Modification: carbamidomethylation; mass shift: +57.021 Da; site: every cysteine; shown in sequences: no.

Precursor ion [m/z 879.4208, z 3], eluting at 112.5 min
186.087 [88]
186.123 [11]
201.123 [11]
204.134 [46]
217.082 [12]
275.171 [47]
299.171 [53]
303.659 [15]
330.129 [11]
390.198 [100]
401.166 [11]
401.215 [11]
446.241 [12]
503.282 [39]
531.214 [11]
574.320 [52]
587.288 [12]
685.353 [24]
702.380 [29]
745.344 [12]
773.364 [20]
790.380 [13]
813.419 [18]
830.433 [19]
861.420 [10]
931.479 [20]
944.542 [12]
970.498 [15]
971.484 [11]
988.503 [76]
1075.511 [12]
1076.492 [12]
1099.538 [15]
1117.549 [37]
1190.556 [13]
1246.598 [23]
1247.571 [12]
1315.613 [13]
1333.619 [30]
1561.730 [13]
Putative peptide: ANLFTGWADVDLSEEGTQQAIDAGK
Probability: 99%
Chemical formula: C114H174N30O42; Calculated mass: 2635.2402 Da; Cleavages seen: 19 of 24; Protein: 2,3-bisphosphoglycerate-dependent phosphoglycerate mutase (gpmA, P59161); Precursor neutral mass: 2635.241 Da; Residues the ladder does not order: A1-N2, T5-W7, D9-V10, G24-K25
Annotated peaks: 204.134 y2 | 275.171 y3 | 390.198 y4 | 503.282 y5 | 574.320 y6 | 702.380 y7 | 830.433 y8 | 931.479 y9 | 988.503 y10 | 1117.549 y11 | 1246.598 y12 | 1333.619 y13 | 1561.730 y15 | 186.087 b2 | 299.171 b3 | 446.241 b4 | 790.380 b7 | 861.420 b8 | 1075.511 b10 | 1190.556 b11 | 186.123 y2-H2O | 685.353 y7-NH3 | 813.419 y8-NH3 | 970.498 y10-H2O | 971.484 y10-NH3 | 1099.538 y11-H2O | 1315.613 y13-H2O | 587.288 b6-NH3 | 773.364 b7-NH3 | 201.123 int(LS) | 217.082 int(SE) | 330.129 int(DVD) | 401.166 int(ADVD)

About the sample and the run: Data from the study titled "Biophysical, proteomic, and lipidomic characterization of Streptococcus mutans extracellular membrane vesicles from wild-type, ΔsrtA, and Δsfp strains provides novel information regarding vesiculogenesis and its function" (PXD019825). The sample is from Streptococcus mutans serotype C. Digestion enzyme: trypsin. Instrument of acquisition: Q Exactive HF.